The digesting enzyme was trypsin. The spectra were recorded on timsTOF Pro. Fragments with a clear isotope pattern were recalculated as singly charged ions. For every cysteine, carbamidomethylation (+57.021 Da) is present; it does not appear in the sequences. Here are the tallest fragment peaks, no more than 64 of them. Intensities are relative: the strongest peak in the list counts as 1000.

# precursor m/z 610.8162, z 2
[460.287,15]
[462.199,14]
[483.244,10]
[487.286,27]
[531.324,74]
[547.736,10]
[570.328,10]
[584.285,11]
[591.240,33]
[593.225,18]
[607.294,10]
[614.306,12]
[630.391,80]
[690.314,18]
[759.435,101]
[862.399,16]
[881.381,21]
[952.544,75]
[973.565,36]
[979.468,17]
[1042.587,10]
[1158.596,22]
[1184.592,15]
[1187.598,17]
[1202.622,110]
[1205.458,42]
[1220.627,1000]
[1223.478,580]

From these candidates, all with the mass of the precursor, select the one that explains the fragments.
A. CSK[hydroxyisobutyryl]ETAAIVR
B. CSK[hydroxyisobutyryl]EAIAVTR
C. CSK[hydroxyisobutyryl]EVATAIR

Answer: C, CSK[hydroxyisobutyryl]EVATAIR.

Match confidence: fairly confident
Fragment matches:
y4 460.287
b3 462.199
y8^2 487.286
y5 531.324
b4 591.240
y6 630.391
b5 690.314
y7 759.435
b7 862.399
y8 973.565
y9-H2O 1042.587
prec 1220.627